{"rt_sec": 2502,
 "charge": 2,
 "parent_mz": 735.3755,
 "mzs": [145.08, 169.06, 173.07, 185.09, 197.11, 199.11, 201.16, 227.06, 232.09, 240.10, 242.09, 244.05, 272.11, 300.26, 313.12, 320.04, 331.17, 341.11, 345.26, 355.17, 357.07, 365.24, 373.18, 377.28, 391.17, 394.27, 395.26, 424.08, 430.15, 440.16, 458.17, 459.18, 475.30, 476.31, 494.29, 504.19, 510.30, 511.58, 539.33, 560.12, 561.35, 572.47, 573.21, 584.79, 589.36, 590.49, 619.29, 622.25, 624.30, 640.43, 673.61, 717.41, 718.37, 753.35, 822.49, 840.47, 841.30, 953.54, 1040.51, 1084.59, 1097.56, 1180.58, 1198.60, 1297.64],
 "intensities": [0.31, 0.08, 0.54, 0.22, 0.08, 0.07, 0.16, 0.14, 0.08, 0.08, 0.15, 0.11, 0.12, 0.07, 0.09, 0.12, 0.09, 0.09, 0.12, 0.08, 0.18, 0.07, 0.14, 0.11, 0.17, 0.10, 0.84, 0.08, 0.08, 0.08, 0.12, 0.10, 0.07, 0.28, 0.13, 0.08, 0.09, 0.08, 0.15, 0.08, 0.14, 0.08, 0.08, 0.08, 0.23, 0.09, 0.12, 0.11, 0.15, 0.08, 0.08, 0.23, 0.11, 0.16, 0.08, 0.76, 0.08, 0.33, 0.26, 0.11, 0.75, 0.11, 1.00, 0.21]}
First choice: TAVTGSLSENDPLR(+10.01), firm
Molecular formula: C54[13C]6H102N14[15N]4O24
Calculated mass: 1468.7397 Da
Precursor error: -2.2 ppm
Matched intensity: 63%
Cleavages seen: 11 of 13
Protein match: Neuroguidin (NGDN, Q8NEJ9)
Species: Homo sapiens
Observed mass: 1468.736 Da
Interpreted peaks: 1198.60 = y11 | 395.26 = y3 | 840.47 = y7 | 1097.56 = y10 | 173.07 = b2 | 953.54 = y8 | 145.08 = a2 | 1040.51 = y9 | 717.41 = b8 | 185.09 = y1 | 1297.64 = y12 | 753.35 = y6 | 624.30 = y5 | 373.18 = b4 | 272.11 = b3 | 345.26 = a4 | 1180.58 = y11-H2O | 244.05 = a3 | 377.28 = y3-H2O | 718.37 = b8 isotope | 510.30 = y4 | 430.15 = b5 | 841.30 = y7 isotope | 355.17 = b4-H2O | 640.43 = y12-H2O++ | 822.49 = y7-H2O

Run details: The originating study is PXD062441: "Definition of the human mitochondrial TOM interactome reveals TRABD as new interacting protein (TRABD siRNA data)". The material is from Homo sapiens. Digest: trypsin. Tandem mass spectra were obtained on Orbitrap Ascend by means of HCD fragmentation. Fragments were measured at unit resolution, so match them within 0.5 m/z.